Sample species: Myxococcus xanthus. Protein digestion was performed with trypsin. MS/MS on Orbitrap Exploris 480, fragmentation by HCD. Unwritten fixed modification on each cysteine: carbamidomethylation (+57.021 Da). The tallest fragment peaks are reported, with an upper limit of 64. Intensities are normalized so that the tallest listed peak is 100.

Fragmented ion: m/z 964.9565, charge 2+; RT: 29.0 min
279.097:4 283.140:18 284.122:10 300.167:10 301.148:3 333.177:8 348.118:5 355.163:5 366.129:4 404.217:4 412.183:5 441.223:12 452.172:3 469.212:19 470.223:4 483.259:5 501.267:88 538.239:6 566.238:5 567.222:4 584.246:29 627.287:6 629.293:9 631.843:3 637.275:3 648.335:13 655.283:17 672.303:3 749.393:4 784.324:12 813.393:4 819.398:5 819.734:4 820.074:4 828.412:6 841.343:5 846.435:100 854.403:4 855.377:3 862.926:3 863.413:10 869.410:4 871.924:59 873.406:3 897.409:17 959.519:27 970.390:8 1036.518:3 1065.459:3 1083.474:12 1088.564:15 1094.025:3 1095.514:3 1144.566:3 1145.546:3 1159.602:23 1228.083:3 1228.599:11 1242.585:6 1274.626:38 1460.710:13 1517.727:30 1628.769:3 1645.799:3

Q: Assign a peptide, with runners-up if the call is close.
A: DAPQGWDAELPTFPADAK 0.99

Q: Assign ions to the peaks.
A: y3 +DAK (333.18); y4 +A (404.22); y5 +P (501.27); y6 +F (648.34); y8 +PT (846.44); y9 +L (959.52); y10 +E (1088.56); y11 +A (1159.60); y12 +D (1274.63); y13 +W (1460.71); y14 +G (1517.73); y15 +Q (1645.80); y16^2 +P (871.92); b3 +DAP (284.12); b4 +Q (412.18); b6 +GW (655.28); b8 +DA (841.34); b9 +E (970.39); b10 +L (1083.47); y5-18 (483.26); y15-17 (1628.77); y16-18^2 (862.93); y16-17^2 (863.41); b6-18 (637.28); b10-18 (1065.46); a6 (627.29); int PQG (283.14); int PADA (355.16); int PQGWD (584.25); int PTFPAD (629.29)